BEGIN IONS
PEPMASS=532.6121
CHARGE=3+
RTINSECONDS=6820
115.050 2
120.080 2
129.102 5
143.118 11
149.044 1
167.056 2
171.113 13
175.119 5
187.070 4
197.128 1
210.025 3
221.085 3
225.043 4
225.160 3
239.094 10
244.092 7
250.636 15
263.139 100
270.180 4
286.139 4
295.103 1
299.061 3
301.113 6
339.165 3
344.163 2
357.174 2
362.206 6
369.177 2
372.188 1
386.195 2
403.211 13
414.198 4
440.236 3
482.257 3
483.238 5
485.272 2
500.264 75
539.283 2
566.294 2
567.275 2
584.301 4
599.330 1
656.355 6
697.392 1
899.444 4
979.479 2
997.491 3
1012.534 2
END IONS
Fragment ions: 175.119 is y1, 403.211 is y3, 500.264 is y4, 250.636 is y4^2, 599.330 is y5, 656.355 is y6, 899.444 is y9, 171.113 is b2, 286.139 is b3, 414.198 is b4, 584.301 is b6, 697.392 is b7, 997.491 is b11, 482.257 is y4-18, 483.238 is y4-17, 566.294 is b6-18, 567.275 is b6-17, 979.479 is b11-18, 143.118 is a2, 115.050 is int(GG), 187.070 is int(GE), 197.128 is int(VP), 244.092 is int(DQ), 301.113 is int(DQG), 357.174 is int(LDQ)
Proposed sequence: GLDQGILGGEGVPPMR
Conf.: near certain
Alternatives: nothing close
Mods: none
Chemical formula: C68H114N20O22S
Calculated monoisotopic mass: 1594.8137 Da
Precursor mass error: +0.5 ppm
Share of listed intensity explained: 54%
Bond coverage: 10 of 15
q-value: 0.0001
Protein: Photosynthetic NDH subunit of lumenal location 4, chloroplastic (PNSL4, Q9SCY3)
Neutral mass: 1594.814 Da
Order not fixed by the main ion series: G1-L2, G5-I6, G8-E10, P14-M15

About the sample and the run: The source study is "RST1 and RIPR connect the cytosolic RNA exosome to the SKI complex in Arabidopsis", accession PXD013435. The sample is from Arabidopsis thaliana. The digest was prepared with trypsin. Spectra from Q Exactive.